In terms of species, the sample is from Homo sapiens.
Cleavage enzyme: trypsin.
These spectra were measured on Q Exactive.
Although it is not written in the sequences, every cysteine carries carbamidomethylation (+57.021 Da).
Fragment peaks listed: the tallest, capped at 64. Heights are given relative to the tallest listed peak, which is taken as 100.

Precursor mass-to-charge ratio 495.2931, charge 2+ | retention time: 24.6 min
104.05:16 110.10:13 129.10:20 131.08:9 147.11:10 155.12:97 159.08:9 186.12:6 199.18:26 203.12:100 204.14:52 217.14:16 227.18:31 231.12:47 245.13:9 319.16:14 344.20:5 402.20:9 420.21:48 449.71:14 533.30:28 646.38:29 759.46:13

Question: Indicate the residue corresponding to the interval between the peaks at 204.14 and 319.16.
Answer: The spacing comes out at 115.02. That corresponds to aspartate (D), residue mass 115.03.

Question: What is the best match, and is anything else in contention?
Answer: VMILITDGK
Posterior probability: 99%

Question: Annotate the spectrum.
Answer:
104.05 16 immonium M
110.10 13 unknown
129.10 20 y1-H2O
131.08 9 unknown
147.11 10 y1
155.12 97 unknown
159.08 9 unknown
186.12 6 y2-H2O
199.18 26 int(IL-CO)
203.12 100 a2
204.14 52 y2
217.14 16 int(MI-CO)
227.18 31 int(IL)
231.12 47 b2
245.13 9 int(MI)
319.16 14 y3
344.20 5 b3
402.20 9 y4-H2O
420.21 48 y4
449.71 14 unknown
533.30 28 y5
646.38 29 y6
759.46 13 y7

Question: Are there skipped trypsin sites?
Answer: Missed cleavages: none.